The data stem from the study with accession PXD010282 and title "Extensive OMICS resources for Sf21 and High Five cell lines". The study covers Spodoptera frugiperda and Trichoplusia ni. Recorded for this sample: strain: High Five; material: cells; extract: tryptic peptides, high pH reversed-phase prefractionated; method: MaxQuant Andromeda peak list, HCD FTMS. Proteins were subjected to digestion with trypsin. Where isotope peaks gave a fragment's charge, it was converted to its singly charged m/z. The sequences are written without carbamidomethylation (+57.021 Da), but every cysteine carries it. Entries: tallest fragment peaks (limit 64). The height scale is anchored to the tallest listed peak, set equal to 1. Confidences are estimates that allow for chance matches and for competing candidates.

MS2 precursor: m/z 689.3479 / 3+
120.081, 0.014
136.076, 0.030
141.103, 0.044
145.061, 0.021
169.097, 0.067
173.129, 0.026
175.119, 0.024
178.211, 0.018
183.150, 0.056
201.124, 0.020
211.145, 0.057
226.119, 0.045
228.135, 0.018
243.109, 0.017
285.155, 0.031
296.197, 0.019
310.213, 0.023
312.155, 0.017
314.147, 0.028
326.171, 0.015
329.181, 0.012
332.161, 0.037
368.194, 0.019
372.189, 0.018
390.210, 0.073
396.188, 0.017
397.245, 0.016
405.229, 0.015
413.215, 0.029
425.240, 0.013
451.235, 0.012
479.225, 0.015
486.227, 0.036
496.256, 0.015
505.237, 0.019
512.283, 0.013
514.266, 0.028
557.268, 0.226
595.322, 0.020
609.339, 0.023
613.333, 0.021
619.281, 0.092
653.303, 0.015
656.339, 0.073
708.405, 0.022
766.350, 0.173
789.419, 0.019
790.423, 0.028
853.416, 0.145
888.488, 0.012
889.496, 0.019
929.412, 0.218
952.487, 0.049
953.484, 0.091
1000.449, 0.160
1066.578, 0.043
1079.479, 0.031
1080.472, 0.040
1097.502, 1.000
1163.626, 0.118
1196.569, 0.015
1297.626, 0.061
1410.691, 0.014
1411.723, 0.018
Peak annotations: 120.081 Imm-F | 136.076 Imm-Y | 141.103 int PA-CO | 145.061 b1 | 169.097 int PA | 173.129 int TV-CO | 175.119 y1 | 201.124 int TV | 226.119 b2-H2O | 228.135 int VQ | 243.109 int QN | 285.155 int NAV | 314.147 int QNA | 332.161 int PAY | 372.189 b3 | 390.210 y3 | 413.215 int VQNA | 486.227 b4 | 505.237 y4 | 557.268 b5 | 619.281 y5 | 656.339 b6 | 766.350 y6 | 929.412 y7 | 952.487 y17-H2O++ | 1000.449 y8 | 1066.578 b10 | 1079.479 y9-H2O | 1080.472 y9-NH3 | 1097.502 y9 | 1196.569 y10 | 1297.626 y11 | 1410.691 y12
Assignment: [+43.0058]-TVQNAVITVPAYFNDSQR
Reliability: high
PTMs: carbamylation on the N-terminus; Theoretical neutral mass: 2065.0229 Da; Mass error: -0.5 ppm; Matched intensity: 75%; Cleavages seen: 15 of 17; Neutral mass: 2065.022 Da; Residues the ladder does not order: V2-Q3, S16-Q17